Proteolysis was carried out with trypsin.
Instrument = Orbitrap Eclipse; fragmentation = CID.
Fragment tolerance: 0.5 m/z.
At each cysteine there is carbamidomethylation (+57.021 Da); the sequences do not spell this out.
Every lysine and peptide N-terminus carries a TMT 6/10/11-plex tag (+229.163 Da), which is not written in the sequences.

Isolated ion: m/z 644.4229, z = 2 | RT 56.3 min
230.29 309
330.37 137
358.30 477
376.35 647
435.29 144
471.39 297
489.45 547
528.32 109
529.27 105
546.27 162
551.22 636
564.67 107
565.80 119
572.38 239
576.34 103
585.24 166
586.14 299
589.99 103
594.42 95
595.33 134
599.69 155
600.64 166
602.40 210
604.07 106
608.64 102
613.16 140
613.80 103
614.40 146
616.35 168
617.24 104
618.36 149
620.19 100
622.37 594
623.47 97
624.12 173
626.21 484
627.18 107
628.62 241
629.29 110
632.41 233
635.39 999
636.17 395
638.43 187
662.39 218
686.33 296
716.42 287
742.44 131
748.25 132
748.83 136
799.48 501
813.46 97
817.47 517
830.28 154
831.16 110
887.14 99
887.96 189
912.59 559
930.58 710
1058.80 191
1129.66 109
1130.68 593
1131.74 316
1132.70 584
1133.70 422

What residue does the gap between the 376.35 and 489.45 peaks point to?
The observed gap, 113.10, agrees with the residue mass of leucine or isoleucine (L/I), 113.08.

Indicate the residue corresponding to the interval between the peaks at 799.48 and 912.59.
The step is 113.11; leucine or isoleucine (L/I) has residue mass 113.08 and matches it.

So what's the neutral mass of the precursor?
The neutral mass is 1286.831 Da, from (m/z − 1.00728) × 2.

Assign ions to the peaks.
* 376.35 = y1
* 489.45 = y2
* 602.40 = y3
* 716.42 = y4
* 817.47 = y5
* 930.58 = y6
* 358.30 = b1
* 572.38 = b3
* 686.33 = b4
* 799.48 = b5
* 912.59 = b6
* 330.37 = a1
* 471.39 = b2 or y2-H2O
* 635.39 = prec-H2O 2+

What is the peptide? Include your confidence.
- QLTNILK	confident, 98%

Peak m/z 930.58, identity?
The signal at m/z 930.58 is annotated y6: the last 6 residues (LTNILK), charge 1+.

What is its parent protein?
ATPase family AAA domain-containing protein 2 (Atad2, Q8CDM1), residues 981 to 987.

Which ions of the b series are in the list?
b1, b3, b4, b5 and b6.